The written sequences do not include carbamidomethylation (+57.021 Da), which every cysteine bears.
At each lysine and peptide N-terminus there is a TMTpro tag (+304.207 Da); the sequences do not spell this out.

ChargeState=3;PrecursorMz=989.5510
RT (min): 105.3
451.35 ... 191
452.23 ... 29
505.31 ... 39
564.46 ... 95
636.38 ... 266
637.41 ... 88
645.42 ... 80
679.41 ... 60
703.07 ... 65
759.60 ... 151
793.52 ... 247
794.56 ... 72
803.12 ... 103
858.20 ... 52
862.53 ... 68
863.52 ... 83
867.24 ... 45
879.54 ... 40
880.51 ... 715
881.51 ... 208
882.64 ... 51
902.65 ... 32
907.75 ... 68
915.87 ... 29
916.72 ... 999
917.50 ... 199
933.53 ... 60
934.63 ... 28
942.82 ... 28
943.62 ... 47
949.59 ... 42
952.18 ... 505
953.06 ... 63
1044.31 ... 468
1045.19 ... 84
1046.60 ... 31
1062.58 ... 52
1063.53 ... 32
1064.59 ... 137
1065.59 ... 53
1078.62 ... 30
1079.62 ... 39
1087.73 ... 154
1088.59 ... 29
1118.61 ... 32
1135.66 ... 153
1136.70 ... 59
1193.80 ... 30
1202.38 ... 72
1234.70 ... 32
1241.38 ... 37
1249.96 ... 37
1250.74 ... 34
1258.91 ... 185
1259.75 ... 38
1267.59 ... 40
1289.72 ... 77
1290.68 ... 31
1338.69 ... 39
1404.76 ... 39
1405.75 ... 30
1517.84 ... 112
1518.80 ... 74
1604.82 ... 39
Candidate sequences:
* SLMPSLENLDLSQVAAISNDLK 0.99
Modified residues: only the fixed ones
Intensity explained: 83%
Bond coverage: 16 of 21
From protein: Neurofilament light polypeptide (NEFL, P07196)
Precursor neutral mass: 2965.631 Da
Peak identities:
451.35 y1 +K
564.46 y2 +L
679.41 y3 +D
793.52 y4 +N
880.51 y5 +S
1064.59 y7 +AI
1135.66 y8 +A
1234.70 y9 +V
505.31 b2 +SL
636.38 b3 +M
933.53 b6 +PSL
1062.58 b7 +E
1289.72 b9 +NL
1404.76 b10 +D
1517.84 b11 +L
759.60 b11^2+
1604.82 b12 +S
803.12 b12^2+
916.72 b14^2+ +QV
952.18 b15^2+ +A
1044.31 b17^2+ +AI
1087.73 b18^2+ +S
1202.38 b20^2+ +ND
1258.91 b21^2+ +L
862.53 y5-H2O
863.52 y5-NH3
1046.60 y7-H2O
1118.61 y8-NH3
1078.62 b18-H2O^2+
452.23 y1 M+1
637.41 b3 M+1
794.56 y4 M+1
881.51 y5 M+1
934.63 b6 M+1
1063.53 b7 M+1
1065.59 y7 M+1
1136.70 y8 M+1
1290.68 b9 M+1
1405.75 b10 M+1
1518.80 b11 M+1

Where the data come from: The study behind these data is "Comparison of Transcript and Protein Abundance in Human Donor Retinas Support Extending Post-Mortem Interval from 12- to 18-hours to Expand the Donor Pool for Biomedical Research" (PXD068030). The sample derives from Homo sapiens. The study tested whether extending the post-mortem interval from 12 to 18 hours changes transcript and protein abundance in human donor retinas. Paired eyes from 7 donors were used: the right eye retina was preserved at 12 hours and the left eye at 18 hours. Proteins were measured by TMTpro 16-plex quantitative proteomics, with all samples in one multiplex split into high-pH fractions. Sample details: material: retina (macular punch inferior to fovea); mixed in multiplex: post-mortem interval 12 h and 18 h, 7 donors; fraction: high pH fraction 32% acetonitrile. Digested with trypsin. The mass spectrometer used was Orbitrap Eclipse, with CID as the fragmentation method. MS2 resolution: low (0.5 m/z tolerance).